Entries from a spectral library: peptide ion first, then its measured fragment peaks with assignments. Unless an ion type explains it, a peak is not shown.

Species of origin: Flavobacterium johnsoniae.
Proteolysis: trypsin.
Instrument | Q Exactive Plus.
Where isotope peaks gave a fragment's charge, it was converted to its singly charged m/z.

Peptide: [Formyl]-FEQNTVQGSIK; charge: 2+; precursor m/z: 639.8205
101.071 21 <imm. Q>
102.055 87 <imm. E>
120.081 32 <imm. F>
129.102 36 <y1-H2O>
130.086 27 <y1-NH3>
147.113 39 <y1>
148.075 36 <a1>
176.071 17 <b1>
201.123 8 <TV internal>
243.109 8 <QN internal>
258.145 22 <y5-NH3 2+>
260.197 11 <y2>
277.119 12 <a2>
287.102 21 <b2-H2O>
305.112 64 <b2>
347.230 11 <y3>
404.250 79 <y4>
415.161 17 <b3-H2O>
514.300 18 <y5-H2O>
515.283 32 <y5-NH3>
529.200 6 <b4-H2O>
532.308 72 <y5>
630.255 31 <b5-H2O>
630.813 27 <precursor-H2O 2+>
631.379 39 <y6>
648.259 15 <b5>
729.320 14 <b6-H2O>
732.427 66 <y7>
828.461 17 <y8-H2O>
829.445 24 <y8-NH3>
846.466 100 <y8>
956.512 33 <y9-H2O>
957.498 35 <y9-NH3>
974.521 22 <y9>
Certainty: 85%